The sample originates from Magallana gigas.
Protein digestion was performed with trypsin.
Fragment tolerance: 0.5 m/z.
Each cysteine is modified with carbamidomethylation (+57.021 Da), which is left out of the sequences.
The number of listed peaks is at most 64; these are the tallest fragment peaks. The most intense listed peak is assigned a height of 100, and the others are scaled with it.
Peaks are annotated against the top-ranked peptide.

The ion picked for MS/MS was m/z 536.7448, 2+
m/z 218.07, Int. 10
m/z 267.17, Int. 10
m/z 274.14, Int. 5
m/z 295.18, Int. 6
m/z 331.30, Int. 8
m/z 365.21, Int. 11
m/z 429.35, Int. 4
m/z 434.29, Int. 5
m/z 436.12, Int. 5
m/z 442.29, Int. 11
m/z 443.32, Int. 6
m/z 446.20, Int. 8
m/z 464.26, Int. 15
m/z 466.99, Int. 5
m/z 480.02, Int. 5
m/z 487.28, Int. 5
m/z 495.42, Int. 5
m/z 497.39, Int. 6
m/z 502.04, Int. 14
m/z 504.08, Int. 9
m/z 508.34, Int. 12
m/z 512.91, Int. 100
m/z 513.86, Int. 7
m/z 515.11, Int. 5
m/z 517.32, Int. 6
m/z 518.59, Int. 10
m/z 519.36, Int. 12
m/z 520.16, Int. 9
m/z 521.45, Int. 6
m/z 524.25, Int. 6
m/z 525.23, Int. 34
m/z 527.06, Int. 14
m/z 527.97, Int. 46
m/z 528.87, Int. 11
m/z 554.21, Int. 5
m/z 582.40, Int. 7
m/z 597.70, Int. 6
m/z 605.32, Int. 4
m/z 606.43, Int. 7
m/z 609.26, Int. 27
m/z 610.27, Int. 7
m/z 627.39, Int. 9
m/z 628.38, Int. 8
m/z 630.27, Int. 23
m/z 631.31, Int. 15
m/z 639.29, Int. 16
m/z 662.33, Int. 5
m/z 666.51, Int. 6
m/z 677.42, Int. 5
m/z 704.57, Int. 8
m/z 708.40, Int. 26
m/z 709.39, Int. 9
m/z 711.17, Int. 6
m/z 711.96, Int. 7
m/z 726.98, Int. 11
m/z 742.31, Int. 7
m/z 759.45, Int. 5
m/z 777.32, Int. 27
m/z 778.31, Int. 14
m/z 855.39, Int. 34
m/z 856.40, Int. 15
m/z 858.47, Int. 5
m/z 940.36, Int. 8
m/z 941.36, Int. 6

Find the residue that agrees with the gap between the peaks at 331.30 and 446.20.
A gap of 114.90 fits aspartate (D), residue mass 115.03.

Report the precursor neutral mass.
Multiplying (m/z − 1.00728) by 2 gives a neutral mass of 1071.475 Da.

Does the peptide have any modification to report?
None to report.

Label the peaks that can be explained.
331.30 -> y3 | 446.20 -> y4 | 708.40 -> y6 | 855.39 -> y7 | 508.34 -> y8²⁺ | 218.07 -> b2 | 365.21 -> b3 | 464.26 -> b4 | 627.39 -> b5 | 742.31 -> b6 | 609.26 -> y5 or b5-H2O | 527.97 -> prec-H2O²⁺ | 709.39 -> y6 13C | 856.40 -> y7 13C

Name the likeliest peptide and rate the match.
GCFVYDPSK
Estimated probability: 90%
Runners-up: none